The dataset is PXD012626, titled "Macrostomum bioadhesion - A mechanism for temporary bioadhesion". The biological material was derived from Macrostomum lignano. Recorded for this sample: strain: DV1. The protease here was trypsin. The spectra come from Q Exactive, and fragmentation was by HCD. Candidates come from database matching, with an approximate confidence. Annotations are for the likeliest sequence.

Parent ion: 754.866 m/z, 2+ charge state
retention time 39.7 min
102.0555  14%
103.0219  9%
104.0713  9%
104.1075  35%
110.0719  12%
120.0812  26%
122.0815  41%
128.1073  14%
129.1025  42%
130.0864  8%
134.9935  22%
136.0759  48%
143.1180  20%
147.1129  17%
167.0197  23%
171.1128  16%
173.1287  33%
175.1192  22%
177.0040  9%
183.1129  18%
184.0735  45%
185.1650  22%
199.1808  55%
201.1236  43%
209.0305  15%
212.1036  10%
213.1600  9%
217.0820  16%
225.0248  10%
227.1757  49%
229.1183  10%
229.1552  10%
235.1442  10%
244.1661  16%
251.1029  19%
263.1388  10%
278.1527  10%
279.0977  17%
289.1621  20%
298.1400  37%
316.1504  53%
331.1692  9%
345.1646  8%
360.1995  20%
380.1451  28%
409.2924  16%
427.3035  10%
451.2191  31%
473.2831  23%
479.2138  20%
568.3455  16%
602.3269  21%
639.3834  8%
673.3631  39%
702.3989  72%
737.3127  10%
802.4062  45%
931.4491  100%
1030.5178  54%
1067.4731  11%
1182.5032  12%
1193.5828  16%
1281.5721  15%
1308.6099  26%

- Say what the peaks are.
  175.1192 y1, 289.1621 y3, 360.1995 y4, 473.2831 y5, 602.3269 y6, 673.3631 y7, 802.4062 y8, 931.4491 y9, 1030.5178 y10, 1193.5828 y11, 1308.6099 y12, 201.1236 b2, 316.1504 b3, 479.2138 b4, 183.1129 b2-H2O, 298.1400 b3-H2O, 173.1287 a2, 451.2191 a4, 217.0820 internal TD, 229.1183 internal VE, 235.1442 internal YV-CO, 251.1029 internal DY-CO, 263.1388 internal YV, 279.0977 internal DY, 380.1451 internal TDY, 102.0555 E immonium, 136.0759 Y immonium

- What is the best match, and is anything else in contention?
  VTDYVEEAELAGGR 0.99

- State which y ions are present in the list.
  y1, y3, y4, y5, y6, y7, y8, y9, y10, y11 and y12.

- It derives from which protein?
  Nascent polypeptide-associated complex subunit alpha-like UBA domain-containing protein (BOX15_Mlig018729g2, A0A267G0E1), residues 55 to 68; number of other genes with the same peptide: 2.

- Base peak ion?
  m/z 931.4491 = y9; the last 9 residues (EEAELAGGR), charge 1+.